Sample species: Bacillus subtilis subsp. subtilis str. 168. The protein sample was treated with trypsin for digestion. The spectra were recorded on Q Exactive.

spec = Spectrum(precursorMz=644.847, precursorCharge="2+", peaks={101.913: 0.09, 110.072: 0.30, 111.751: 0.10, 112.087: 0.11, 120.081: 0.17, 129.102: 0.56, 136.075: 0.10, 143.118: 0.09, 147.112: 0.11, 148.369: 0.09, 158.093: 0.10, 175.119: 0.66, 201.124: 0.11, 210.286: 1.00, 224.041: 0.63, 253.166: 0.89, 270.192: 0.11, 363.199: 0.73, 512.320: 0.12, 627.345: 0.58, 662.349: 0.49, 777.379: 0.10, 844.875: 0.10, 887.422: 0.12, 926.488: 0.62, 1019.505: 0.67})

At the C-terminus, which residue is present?
Residue: arginine (R).

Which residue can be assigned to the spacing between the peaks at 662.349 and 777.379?
Observed difference: 115.030. Matching residue: aspartate (D). Residue mass: 115.027.

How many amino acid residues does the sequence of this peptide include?
Number of residues: 11.

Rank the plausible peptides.
1. LRIEDALN[+0.9840]STR [99%]

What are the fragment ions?
| m/z | ion |
|---|---|
| 253.17 | b2-NH3 |
| 363.20 | y3 |
| 1019.51 | y9 |
| 175.12 | y1 |
| 926.49 | b8 |
| 627.35 | b5 |
| 662.35 | y6 |
| 512.32 | b4 |
| 270.19 | b2 |
| 112.09 | Imm-R-NH3 |
| 158.09 | y1-NH3 |
| 777.38 | y7 |